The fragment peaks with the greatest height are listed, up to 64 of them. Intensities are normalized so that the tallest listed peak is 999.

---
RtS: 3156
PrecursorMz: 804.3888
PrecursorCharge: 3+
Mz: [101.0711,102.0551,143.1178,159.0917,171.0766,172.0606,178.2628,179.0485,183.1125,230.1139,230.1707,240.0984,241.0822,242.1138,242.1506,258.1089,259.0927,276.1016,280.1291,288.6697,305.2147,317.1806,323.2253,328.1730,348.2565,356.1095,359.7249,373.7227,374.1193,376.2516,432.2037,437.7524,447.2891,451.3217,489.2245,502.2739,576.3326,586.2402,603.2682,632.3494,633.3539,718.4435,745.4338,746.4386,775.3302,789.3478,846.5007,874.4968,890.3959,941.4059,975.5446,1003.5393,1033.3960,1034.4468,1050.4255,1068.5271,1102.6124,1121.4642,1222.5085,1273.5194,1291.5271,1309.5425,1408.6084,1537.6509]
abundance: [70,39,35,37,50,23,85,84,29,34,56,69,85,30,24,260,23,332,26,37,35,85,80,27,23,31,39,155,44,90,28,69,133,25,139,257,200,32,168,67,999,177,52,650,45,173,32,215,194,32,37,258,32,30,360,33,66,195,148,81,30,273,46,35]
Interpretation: [TMTpro]-AAEGIQEVSTAC[Carbamidomethyl]TWNGRPC[Carbamidomethyl]
Confidence: 0.99
Lower-ranked matches: none in contention
Elemental formula: C94[13C]7H160N28[15N]2O34S2
Calculated mass: 2410.1330 Da
Error: +4.8 ppm
Matched intensity: 79%
Backbone bonds with an ion: 18 of 18
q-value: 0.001
Protein match: Alpha-1-syntrophin (Snta1, Q61234)
Location: 401-419
Species: Mus musculus
Observed mass: 2410.145 Da
Stretches of unproven order: none
Matched peaks: 633.3539 b4, 746.4386 b5, 1050.4255 y8, 276.1016 y2, 1309.5425 y11, 258.1089 QE internal, 1003.5393 b7, 874.4968 b6, 576.3326 b3, 1121.4642 y9, 890.3959 y7, 718.4435 a5, 789.3478 y6, 603.2682 y5, 1222.5085 y10, 489.2245 y4, 447.2891 b2, 376.2516 b1, 179.0485 y1, 101.0711 Q immonium, 240.0984 QE-H2O internal, 1102.6124 b8, 1408.6084 y12, 102.0551 E immonium, 159.0917 W immonium, 975.5446 a7, 1537.6509 y13, 305.2147 tag ion, 230.1139 QE-CO internal, 1068.5271 b17(2+), 846.5007 a6, 586.2402 y5-NH3, 1033.3960 y8-NH3, 1291.5271 y11-H2O, 432.2037 y3, 328.1730 NGR internal, 242.1506 IQ internal, 348.2565 a1

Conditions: The sample derives from Mus musculus. Recorded for this sample: material: heart. enzyme=trypsin. Instrument: Orbitrap Fusion Lumos (fragmentation by HCD).